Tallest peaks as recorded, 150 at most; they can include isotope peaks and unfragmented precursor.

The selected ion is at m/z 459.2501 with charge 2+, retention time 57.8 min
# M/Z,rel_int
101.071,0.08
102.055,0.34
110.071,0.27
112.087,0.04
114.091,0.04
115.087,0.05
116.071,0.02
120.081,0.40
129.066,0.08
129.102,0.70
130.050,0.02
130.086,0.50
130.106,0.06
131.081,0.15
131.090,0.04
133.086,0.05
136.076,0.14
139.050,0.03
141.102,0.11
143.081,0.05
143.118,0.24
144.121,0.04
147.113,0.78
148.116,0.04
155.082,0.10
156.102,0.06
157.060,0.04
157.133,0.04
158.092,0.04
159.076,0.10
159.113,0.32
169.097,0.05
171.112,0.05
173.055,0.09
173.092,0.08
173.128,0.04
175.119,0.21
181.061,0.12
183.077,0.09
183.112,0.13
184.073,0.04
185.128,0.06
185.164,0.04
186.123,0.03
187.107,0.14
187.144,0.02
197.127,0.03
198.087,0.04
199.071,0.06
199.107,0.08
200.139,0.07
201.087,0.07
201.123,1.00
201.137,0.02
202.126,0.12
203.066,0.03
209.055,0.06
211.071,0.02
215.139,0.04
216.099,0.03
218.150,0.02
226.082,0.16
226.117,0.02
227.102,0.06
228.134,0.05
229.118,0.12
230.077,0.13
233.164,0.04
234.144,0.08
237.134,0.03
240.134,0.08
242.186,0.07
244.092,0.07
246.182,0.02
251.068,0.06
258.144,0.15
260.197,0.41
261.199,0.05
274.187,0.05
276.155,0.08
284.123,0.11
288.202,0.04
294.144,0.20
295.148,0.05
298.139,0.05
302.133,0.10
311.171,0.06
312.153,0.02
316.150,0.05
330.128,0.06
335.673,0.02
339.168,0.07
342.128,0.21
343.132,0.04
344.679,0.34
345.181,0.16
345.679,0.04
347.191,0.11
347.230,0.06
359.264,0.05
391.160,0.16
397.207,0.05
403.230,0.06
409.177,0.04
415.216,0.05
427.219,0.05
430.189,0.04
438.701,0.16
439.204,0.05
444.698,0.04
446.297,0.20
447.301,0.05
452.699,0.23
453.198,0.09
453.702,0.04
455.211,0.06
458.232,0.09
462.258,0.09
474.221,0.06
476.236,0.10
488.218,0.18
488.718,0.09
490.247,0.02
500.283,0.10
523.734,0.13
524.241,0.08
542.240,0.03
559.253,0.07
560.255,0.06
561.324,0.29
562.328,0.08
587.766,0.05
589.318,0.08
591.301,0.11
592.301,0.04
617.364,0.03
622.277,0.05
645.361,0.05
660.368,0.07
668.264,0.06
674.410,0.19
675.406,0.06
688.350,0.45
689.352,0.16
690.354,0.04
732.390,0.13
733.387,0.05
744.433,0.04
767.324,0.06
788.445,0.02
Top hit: ENLDSVLK
How sure: very strong, 99%
Not ruled out: none
Formula: C39H68N10O15
Monoisotopic mass: 916.4866 Da
Error: -1.0 ppm
Intensity explained: 29%
Cleavages seen: 7 of 7
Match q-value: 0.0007
Protein: Isopropylmalate dehydrogenase-like domain-containing protein (D9Q98_002872, A0A9D4Z057)
Residues: 90-97
Order not shown by the fragments: none
Assignments: a1 at 102.055, y1-H2O at 129.102, y1-NH3 at 130.086, y1-H2O iso1 at 130.106, y1-NH3 iso1 at 131.090, y1 at 147.113, y1 iso1 at 148.116, y4-NH3^2 at 215.139, a2 at 216.099, b2-H2O at 226.082, y2-H2O at 242.186, b2 at 244.092, y2 at 260.197, y2 iso1 at 261.199, internal DSV-H2O at 284.123, internal LDS-H2O at 298.139, internal DSV at 302.133, internal LDS at 316.150, b3-H2O at 339.168, y3 at 359.264, internal LDSV at 415.216, internal NLDS at 430.189, y4 at 446.297, y4 iso1 at 447.301, y5 at 561.324, y5 iso1 at 562.328, y6 at 674.410, y7 at 788.445
Likely interfering peptide: DLPEDLSK, 2+, precursor 458.73. Ions: b2 at 229.118, y2 at 234.144, y3 at 347.230, b4 at 455.211, y4 at 462.258, y5 at 591.301, y6 at 688.350

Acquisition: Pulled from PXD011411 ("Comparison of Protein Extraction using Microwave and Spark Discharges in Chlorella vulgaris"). Species sampled: Chlorella vulgaris. Sample conditions: material: whole cells; treatment: spark discharge; extract: pellet; time: directly processed. Digestion: trypsin. Instrument used: Q Exactive. Fragmentation used: HCD.